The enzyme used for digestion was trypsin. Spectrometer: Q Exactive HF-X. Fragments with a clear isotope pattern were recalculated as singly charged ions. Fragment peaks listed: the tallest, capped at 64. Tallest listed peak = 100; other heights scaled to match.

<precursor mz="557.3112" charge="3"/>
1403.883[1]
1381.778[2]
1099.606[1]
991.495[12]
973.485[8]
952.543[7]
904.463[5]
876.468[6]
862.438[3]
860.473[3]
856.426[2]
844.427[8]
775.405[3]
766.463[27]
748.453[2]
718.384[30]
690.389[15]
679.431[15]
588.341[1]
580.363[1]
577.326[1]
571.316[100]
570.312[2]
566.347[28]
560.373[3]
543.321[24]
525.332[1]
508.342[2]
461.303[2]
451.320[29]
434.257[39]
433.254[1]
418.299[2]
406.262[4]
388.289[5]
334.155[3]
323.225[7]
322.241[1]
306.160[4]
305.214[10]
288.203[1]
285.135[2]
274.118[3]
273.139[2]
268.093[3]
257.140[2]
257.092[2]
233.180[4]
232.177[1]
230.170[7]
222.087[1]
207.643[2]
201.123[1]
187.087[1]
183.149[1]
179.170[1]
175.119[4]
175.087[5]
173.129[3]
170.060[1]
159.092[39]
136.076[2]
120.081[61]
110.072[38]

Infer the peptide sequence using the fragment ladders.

For precursor m/z 557.3112 and charge 3+: neutral mass 1668.912 Da.

For the y series, read from the C-terminus and start from water plus a proton (19.018):
y1 451.320: +432.302 = K(+304.21)
y2 566.347: +115.027 = D
y3 679.431: +113.084 = L/I
y4 766.463: +87.032 = S
y5 952.543: +186.080 = W
y6 1099.606: +147.063 = F
Subtracting the last y ion from MH+: 570.31 = a gap, perhaps E + H, after taking off the terminal +304.21

Take a proton (1.007) as the start and read the b series from the N-terminus:
b1 434.257: +433.250 = E with the terminal +304.21
b2 571.316: +137.059 = H
b3 718.384: +147.068 = F
b4 904.463: +186.079 = W
b5 991.495: +87.032 = S
From the final b ion to the whole peptide (MH+ minus water): 660.41 = unidentified residues

The sequence assigned to this spectrum is (tmtpro)-EHFWSLDK(tmtpro), and its computed mass is 1668.912 Da. The steps do not tell L from I, so the letters chosen there are not shown by the ladders.

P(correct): 0.99
Interpreted peaks: 451.320 is y1; 566.347 is y2; 679.431 is y3; 766.463 is y4; 952.543 is y5; 1099.606 is y6; 434.257 is b1; 571.316 is b2; 718.384 is b3; 904.463 is b4; 991.495 is b5; 748.453 is y4-H2O; 973.485 is b5-H2O; 406.262 is a1; 543.321 is a2; 690.389 is a3; 876.468 is a4; 173.129 is int. SL-CO; 201.123 is int. SL; 257.140 is int. HF-CO; 274.118 is int. WS; 285.135 is int. HF; 306.160 is int. FW-CO; 334.155 is int. FW; 110.072 is imm(H); 120.081 is imm(F); 159.092 is imm(W); 305.214 is cleaved tag